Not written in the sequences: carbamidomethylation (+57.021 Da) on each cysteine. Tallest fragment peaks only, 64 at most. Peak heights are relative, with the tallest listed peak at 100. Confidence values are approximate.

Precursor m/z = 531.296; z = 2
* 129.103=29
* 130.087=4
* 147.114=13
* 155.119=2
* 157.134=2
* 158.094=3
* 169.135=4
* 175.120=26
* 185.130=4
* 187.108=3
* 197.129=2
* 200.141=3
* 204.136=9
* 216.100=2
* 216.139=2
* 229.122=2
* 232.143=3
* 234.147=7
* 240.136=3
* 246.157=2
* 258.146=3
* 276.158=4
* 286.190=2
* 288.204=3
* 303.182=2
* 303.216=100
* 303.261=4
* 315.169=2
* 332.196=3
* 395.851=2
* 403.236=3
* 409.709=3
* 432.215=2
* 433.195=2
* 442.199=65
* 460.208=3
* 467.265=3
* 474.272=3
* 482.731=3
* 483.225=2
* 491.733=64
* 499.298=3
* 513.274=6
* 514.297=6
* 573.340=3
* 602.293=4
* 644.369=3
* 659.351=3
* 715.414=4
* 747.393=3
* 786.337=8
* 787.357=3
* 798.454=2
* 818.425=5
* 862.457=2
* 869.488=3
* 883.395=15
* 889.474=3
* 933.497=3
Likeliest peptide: KAM(+15.99)AAVAAQGK
Est. probability: 90%
Modifications: oxidation on M3 | Molecular formula: C44H80N14O14S | Share of listed intensity explained: 21% | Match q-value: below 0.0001 | Protein's organism: Bombyx mori | Precursor neutral mass: 1060.577 Da
Matched peaks: y1 +K at 147.114, y2 +G at 204.136, y3 +Q at 332.196, y4 +A at 403.236, y5 +A at 474.272, y6 +V at 573.340, y7 +A at 644.369, y8 +A at 715.414, y9 +M(+15.99) at 862.457, y10 +A at 933.497, b2 +KA at 200.141, b7 at 659.351, y1-H2O at 129.103, y1-NH3 at 130.087, y2-NH3 at 187.108, y3-NH3 at 315.169, y5-NH3++ at 229.122, y9-CH4SO at 798.454, y10-CH4SO at 869.488, parent-CH4SO++ at 499.298

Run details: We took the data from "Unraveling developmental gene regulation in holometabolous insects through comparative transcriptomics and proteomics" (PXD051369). Organism(s): Bombyx mori. Sample details: material: whole animal; time: egg, freshly laid (white); stage: egg. Cleavage enzyme: trypsin. The fragmentation method was HCD, and the measurements were made on Orbitrap Exploris 480.